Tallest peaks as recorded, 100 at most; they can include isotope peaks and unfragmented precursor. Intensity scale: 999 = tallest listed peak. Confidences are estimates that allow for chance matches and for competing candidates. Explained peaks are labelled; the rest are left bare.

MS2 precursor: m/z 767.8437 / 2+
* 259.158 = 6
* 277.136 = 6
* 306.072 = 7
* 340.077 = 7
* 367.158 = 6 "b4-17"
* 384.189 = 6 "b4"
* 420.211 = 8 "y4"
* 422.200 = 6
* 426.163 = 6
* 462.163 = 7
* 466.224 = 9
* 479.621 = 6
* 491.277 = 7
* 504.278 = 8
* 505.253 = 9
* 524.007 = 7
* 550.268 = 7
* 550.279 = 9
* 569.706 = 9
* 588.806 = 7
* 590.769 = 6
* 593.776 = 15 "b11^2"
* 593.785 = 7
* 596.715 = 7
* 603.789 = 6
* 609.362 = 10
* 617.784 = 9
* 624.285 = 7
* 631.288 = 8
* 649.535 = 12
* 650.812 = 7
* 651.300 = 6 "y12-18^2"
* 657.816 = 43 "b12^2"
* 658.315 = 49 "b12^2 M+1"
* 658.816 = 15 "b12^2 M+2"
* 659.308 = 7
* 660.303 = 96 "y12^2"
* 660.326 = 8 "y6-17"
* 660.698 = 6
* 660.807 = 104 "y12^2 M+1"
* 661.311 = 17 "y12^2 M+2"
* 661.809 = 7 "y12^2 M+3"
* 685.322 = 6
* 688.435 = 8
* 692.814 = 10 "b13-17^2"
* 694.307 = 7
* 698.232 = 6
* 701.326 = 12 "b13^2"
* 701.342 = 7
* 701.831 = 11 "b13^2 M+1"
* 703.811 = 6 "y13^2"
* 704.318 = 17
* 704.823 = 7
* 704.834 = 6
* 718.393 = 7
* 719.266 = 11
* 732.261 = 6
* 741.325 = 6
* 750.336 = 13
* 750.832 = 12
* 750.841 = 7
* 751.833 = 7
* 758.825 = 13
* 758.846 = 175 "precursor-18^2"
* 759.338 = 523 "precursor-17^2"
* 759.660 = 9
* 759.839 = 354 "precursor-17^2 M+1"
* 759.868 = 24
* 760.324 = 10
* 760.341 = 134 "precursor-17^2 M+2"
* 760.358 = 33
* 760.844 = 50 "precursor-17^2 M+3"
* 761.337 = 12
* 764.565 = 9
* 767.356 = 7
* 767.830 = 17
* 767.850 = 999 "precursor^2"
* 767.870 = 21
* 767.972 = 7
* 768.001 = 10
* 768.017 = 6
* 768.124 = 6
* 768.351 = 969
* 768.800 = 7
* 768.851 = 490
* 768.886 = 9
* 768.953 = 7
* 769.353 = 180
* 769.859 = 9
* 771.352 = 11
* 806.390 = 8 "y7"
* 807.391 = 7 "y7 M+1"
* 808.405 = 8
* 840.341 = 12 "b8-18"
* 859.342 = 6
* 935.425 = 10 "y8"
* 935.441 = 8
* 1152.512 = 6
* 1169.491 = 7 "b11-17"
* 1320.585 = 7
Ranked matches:
1) QSPASEEEKEAKSD	0.99
Precursor mass error: -4.3 ppm
Bond coverage: 9 of 13
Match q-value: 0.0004
Taxon: Mus musculus
Residues whose order the peaks leave open: P3-A4, S5-E6, E8-E10

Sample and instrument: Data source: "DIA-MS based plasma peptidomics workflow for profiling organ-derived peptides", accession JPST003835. Sample organism: Mus musculus. Experimental condition: material: liver; extract: endogenous peptide extract. Protease treatment was omitted before the peptides were measured. The instrument was timsTOF HT.